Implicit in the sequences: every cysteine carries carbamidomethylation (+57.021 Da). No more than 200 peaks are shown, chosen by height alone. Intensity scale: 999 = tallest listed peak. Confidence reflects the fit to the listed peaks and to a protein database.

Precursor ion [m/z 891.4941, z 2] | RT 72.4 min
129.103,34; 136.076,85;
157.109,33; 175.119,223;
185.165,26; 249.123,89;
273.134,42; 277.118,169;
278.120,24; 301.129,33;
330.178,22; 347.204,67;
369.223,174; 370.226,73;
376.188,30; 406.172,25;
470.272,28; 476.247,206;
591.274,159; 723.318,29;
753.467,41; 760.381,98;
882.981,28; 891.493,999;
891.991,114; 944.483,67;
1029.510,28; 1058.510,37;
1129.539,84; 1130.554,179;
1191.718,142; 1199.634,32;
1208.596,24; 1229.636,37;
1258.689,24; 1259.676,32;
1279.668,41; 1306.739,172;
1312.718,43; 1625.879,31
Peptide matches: {"RLAELVAPLIDDETAR": "very strong, 99%"}
PTMs: none
Elemental formula: C77H132N22O26
Calculated monoisotopic mass: 1780.9683 Da
Precursor error: +3.0 ppm
Explained intensity: 62%
Bond coverage: 8 of 15
Precursor neutral mass: 1780.974 Da
Residues the ladder does not order: L2-E4, V6-A7, P8-D11, T14-A15
Annotated peaks:
mz,ion
157.109,y1-H2O
175.119,y1
330.178,y3-NH3
347.204,y3
470.272,b4
476.247,y4
591.274,y5
753.467,b7
882.981,parent-NH3^2
891.493,parent^2
891.991,parent^2+i
1029.510,y9
1191.718,b11
1199.634,y11
1306.739,b12
1312.718,y12
1625.879,y15

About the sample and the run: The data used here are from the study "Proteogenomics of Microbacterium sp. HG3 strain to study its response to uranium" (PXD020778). Organism: Microbacterium sp. Conditions of this sample: strain: HG3. Enzyme: trypsin. The mass spectrometer used for acquisition was Q Exactive HF.